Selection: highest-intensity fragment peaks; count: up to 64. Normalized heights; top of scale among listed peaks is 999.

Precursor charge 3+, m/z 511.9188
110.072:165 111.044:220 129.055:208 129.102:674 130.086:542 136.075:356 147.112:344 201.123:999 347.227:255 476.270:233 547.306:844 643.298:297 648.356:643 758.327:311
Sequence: DLREEDQTAESIK
Confidence: 0.99
Precursor mass error: +1.8 ppm | Backbone bonds with an ion: 7 of 12
Identified fragments: y(1)-H2O+ (129.102), y(1)-NH3+ (130.086), y(1)+ (147.112), a(2)+ (201.123), y(3)+ (347.227), y(4)+ (476.270), y(5)+ (547.306), b(5)+ (643.298), y(6)+ (648.356), b(6)+ (758.327)

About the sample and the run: This one is from Xenopus laevis. Enzyme used for proteolysis: trypsin. The instrument in this experiment was Q Exactive Plus.